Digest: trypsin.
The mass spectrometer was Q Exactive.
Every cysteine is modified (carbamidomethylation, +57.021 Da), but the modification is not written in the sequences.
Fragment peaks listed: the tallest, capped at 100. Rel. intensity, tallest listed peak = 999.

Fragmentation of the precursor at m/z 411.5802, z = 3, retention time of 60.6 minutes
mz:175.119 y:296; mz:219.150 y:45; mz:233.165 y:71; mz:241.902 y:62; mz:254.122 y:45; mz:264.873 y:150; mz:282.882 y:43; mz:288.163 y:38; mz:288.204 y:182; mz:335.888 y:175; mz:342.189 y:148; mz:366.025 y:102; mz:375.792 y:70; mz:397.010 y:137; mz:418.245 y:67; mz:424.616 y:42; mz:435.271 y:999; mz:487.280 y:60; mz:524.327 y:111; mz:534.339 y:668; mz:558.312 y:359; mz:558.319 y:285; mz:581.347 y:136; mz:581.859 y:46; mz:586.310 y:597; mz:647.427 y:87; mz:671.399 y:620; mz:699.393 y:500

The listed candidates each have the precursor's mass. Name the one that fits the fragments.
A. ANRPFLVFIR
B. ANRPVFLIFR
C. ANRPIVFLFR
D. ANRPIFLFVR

The answer is A, ANRPFLVFIR. Matching the b and y ions to the spectrum gives 10 for A, 5 for B, 5 for C and 6 for D.

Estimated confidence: 99%
Matched peaks:
m/z 435.271: y3
m/z 534.339: y4
m/z 671.399: a6
m/z 586.310: b5
m/z 699.393: b6
m/z 558.312: a5
m/z 175.119: y1
m/z 288.204: y2
m/z 342.189: b3
m/z 581.347: y9++
m/z 524.327: y8++
m/z 647.427: y5
m/z 418.245: y3-NH3